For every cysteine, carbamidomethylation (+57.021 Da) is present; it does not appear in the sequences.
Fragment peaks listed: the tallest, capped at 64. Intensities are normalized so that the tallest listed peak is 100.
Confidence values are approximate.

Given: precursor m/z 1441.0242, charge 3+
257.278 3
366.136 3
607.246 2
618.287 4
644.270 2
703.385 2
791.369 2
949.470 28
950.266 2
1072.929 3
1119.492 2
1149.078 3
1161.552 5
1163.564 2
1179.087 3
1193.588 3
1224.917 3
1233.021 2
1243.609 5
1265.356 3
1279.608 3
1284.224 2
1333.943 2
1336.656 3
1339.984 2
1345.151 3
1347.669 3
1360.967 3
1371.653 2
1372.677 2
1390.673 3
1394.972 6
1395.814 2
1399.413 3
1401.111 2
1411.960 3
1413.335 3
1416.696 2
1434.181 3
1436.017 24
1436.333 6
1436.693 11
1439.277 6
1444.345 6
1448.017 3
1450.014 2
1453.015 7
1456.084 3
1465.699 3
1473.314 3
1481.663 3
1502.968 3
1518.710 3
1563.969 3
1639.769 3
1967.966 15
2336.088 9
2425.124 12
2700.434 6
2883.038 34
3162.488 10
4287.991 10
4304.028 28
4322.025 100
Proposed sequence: M(+15.99)QLTQSLDNLQQYADATSQSLAPYSEAFGTQLTDATAAVR
How sure: 0.60
Observed mass: 4320.051 Da
Matched peaks: 949.47 y18++, 2336.09 b21-NH3, 618.29 b5, 1149.08 y22++, 1371.65 y27++, 1416.70 b12, 703.39 y7

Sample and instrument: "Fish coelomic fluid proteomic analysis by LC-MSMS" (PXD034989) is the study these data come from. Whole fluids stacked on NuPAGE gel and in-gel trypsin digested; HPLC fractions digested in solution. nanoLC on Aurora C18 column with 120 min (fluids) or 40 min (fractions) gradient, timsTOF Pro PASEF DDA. Protease used: trypsin. Acquired on timsTOF Pro.